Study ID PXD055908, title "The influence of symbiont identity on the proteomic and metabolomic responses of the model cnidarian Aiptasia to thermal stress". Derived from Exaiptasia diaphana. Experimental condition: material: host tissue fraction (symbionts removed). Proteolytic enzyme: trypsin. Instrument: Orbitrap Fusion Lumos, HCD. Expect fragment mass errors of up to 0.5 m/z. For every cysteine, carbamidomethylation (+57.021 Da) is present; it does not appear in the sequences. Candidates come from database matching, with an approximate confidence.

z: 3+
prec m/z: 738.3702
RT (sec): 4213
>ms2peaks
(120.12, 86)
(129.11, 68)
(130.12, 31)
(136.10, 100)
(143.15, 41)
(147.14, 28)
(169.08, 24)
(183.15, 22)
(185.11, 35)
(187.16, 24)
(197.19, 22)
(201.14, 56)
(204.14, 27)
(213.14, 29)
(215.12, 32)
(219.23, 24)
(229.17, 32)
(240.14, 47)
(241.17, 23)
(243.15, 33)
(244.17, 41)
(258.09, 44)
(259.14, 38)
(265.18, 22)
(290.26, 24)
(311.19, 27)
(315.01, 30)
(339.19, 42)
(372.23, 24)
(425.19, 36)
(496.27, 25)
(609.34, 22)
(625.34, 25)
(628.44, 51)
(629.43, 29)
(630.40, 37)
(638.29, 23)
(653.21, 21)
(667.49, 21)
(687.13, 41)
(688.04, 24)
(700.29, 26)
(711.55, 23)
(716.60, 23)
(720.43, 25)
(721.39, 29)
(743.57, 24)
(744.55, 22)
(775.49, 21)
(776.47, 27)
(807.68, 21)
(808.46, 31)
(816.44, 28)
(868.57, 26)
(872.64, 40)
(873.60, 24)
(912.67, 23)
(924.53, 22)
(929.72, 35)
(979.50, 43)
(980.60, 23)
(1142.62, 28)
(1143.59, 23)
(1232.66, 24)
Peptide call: EQVLEELTEYYENKLQGK - 99%
Mods: none
Calculated mass: 2212.0899 Da
Precursor mass error: -0.5 ppm
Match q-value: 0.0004
From protein: Cilia- and flagella-associated protein 57 (A0A913WSK6)
Protein positions: 800-817
Fragment annotation: {"129.11": "y1-H2O", "136.10": "Imm-Y", "147.14": "y1", "187.16": "y2-NH3", "204.14": "y2", "240.14": "b2-H2O", "258.09": "b2", "339.19": "b3-H2O", "496.27": "y12^3+", "687.13": "y11^2+ or y6", "700.29": "a6", "743.57": "y12^2+", "816.44": "y7", "872.64": "y14^2+", "924.53": "b8-H2O", "979.50": "y8", "980.60": "y8 13C", "1142.62": "y9", "1143.59": "y9 13C"}